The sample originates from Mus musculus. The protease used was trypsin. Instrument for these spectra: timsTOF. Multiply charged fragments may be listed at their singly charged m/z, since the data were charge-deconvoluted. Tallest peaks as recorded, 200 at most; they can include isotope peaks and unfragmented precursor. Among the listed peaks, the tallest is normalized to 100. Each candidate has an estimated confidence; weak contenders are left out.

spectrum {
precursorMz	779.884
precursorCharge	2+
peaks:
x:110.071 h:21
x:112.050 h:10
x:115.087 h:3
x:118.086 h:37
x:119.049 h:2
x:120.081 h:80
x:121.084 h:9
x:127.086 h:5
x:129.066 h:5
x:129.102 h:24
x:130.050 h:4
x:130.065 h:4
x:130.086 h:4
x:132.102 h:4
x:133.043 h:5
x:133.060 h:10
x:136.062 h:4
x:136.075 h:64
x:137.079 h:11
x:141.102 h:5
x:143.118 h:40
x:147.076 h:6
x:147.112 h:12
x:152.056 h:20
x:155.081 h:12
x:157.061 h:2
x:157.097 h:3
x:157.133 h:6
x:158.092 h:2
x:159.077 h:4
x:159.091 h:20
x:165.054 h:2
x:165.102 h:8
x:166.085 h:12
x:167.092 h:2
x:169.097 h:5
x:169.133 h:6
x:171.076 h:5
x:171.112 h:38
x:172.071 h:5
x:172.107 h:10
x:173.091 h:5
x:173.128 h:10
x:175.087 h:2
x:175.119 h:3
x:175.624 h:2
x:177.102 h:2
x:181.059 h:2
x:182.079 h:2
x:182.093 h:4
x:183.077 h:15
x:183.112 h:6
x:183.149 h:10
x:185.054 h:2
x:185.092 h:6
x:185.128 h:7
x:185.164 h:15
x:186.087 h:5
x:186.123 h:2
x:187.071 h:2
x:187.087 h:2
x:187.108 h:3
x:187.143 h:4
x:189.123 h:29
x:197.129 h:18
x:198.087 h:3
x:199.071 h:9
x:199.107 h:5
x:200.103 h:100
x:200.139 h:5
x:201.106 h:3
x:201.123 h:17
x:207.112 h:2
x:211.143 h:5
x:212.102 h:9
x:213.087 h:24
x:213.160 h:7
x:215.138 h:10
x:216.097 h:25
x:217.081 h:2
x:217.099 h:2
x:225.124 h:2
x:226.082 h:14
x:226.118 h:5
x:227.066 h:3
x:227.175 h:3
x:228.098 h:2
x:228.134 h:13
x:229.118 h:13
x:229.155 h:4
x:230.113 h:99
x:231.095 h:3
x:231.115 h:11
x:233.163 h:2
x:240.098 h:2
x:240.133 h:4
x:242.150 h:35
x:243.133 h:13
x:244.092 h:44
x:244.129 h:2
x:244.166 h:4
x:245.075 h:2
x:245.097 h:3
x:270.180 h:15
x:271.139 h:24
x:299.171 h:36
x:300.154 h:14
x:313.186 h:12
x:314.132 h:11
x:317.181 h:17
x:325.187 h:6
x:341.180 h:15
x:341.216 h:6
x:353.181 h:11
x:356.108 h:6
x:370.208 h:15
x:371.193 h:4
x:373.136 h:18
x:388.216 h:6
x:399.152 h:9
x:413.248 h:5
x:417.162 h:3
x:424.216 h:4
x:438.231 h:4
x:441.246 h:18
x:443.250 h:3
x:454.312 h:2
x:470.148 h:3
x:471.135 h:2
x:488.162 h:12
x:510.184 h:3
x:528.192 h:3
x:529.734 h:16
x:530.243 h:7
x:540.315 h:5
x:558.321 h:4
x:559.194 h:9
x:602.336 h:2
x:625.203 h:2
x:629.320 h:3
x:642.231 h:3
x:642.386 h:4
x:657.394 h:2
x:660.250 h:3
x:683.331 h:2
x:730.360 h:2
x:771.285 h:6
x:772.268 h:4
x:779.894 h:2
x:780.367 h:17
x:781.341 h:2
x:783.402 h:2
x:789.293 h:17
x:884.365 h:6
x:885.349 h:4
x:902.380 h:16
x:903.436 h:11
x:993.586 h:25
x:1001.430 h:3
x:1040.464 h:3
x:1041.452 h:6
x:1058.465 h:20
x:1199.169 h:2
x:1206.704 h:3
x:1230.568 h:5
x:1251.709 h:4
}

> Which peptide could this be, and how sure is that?
NEEDATELVGLAQAV (almost certain)

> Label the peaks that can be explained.
b2 = 244.092; y2-18 = 171.112; y1 = 118.086; y3-18 = 299.171; int(GLA) = 242.150; y2 = 189.123; a2 = 216.097; int(AQA) = 271.139; b10 = 1058.465; b3 = 373.136; y3 = 317.181; b7 = 789.293; b8 = 902.380; y4-18 = 370.208; int(LVG) = 270.180; y3-17 = 300.154; b2-18 = 226.082; int(LAQ) = 313.186; b4 = 488.162; b5 = 559.194; b8-18 = 884.365; int(VGLA) = 341.216; b7-18 = 771.285; y4 = 388.216; b10-17 = 1041.452; b3-17 = 356.108; b8-17 = 885.349; y6 = 558.321; y4-17 = 371.193; b7-17 = 772.268; int(TELV) = 443.250; b2-17 = 227.066; b4-18 = 470.148; b6 = 660.250; b6-18 = 642.231; b10-18 = 1040.464; int(EDAT) = 417.162; b9 = 1001.430; b4-17 = 471.135; y7 = 657.394; a2 iso1 = 217.099

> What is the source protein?
Ubiquitin-like modifier-activating enzyme 1 (Uba1, Q02053), residues 351 to 365.